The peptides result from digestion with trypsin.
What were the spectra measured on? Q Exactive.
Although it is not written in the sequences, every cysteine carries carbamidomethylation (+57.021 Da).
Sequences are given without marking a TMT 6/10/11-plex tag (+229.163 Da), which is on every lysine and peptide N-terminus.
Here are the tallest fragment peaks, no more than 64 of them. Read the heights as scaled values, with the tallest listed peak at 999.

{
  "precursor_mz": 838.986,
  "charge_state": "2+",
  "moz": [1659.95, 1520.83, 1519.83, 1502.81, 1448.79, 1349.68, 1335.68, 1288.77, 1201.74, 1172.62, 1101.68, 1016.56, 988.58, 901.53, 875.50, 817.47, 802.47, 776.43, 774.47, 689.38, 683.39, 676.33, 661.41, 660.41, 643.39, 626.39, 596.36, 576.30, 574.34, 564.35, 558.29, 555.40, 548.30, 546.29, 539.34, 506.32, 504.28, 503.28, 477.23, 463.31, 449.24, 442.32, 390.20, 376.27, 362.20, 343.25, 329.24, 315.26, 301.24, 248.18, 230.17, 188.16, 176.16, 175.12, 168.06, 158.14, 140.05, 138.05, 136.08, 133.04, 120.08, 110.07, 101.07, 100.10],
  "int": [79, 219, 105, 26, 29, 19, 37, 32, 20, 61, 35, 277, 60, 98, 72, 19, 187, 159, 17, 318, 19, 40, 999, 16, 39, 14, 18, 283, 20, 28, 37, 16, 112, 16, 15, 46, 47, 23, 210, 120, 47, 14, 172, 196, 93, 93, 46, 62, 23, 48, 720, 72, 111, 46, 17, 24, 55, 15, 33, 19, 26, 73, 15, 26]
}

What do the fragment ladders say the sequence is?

The precursor at m/z 838.986, charge 2+, has a neutral mass of 1675.957 Da.

y ladder, starting at 19.018 for water plus a proton, read from the C-terminus:
y1 376.27: +357.25 = K(+229.16)
y2 463.31: +87.04 = S
y3 564.35: +101.04 = T
y4 661.41: +97.06 = P
y5 776.43: +115.02 = D
y6 875.50: +99.07 = V
y7 988.58: +113.08 = L/I
y8 1101.68: +113.10 = L/I
From: last y ion; to: whole peptide (MH+); difference: 575.28 = a gap, perhaps C(+57.02) + W, after taking off the terminal +229.16

The b-ion series, read from the N-terminus, with a start of 1.007 (one proton):
b1 390.20: +389.19 = C(+57.02) with the terminal +229.16
b2 477.23: +87.03 = S
b3 576.30: +99.07 = V
b4 689.38: +113.08 = L/I
b5 802.47: +113.09 = L/I
b6 901.53: +99.06 = V
b7 1016.56: +115.03 = D

The matched sequence, CSVLLVDPTSK, has a theoretical mass of 1675.958 Da. Telling L from I takes more than these masses.

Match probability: 99%
Peak annotations: 376.27 [y1], 463.31 [y2], 564.35 [y3], 661.41 [y4], 776.43 [y5], 875.50 [y6], 988.58 [y7], 1101.68 [y8], 390.20 [b1], 477.23 [b2], 576.30 [b3], 689.38 [b4], 802.47 [b5], 901.53 [b6], 1016.56 [b7], 643.39 [y4-H2O], 558.29 [b3-H2O], 362.20 [a1], 449.24 [a2], 548.30 [a3], 774.47 [a5], 133.04 [immonium C(cam)], 230.17 [tag ion]